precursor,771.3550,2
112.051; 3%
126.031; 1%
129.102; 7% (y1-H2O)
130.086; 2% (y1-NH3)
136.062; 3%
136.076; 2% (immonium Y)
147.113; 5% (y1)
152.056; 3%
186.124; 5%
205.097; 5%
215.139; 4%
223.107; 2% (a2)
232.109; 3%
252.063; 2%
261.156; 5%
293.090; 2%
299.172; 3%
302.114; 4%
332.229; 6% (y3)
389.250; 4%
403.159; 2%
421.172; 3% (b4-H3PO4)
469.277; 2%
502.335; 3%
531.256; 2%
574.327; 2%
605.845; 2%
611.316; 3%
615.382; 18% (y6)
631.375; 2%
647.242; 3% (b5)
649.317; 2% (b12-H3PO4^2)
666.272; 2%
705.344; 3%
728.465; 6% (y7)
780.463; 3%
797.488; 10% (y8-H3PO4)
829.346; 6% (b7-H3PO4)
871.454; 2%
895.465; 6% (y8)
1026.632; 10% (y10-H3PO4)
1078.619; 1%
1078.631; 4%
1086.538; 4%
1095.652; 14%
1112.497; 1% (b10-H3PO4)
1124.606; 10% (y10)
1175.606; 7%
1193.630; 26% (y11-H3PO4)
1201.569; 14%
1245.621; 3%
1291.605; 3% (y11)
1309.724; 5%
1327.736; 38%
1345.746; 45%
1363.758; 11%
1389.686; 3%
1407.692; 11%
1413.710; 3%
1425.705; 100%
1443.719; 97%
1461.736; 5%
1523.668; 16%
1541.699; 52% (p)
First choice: YSS[Phospho]TKS[Phospho]LPSVGKK
Confidence: 0.90
Other possibilities: YS[Phospho]STKS[Phospho]LPSVGKK (0.05)
The doubt is over which residue is modified.
Mods: phosphorylation on S3 and phosphorylation on S6
Calculated monoisotopic mass: 1540.6939 Da
Precursor mass error: +1.0 ppm
Cleavages seen: 7 of 12
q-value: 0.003
Organism: Exaiptasia diaphana
Precursor neutral mass: 1540.695 Da

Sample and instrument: The sample was obtained from Exaiptasia diaphana. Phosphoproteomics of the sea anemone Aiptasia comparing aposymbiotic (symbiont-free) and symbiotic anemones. Recorded for this sample: material: whole anemones; extract: TiO2 phosphopeptide enrichment after high pH fractionation. Digestion: trypsin. Processing: isotope clusters collapsed and converted to charge 1; other peaks left as measured.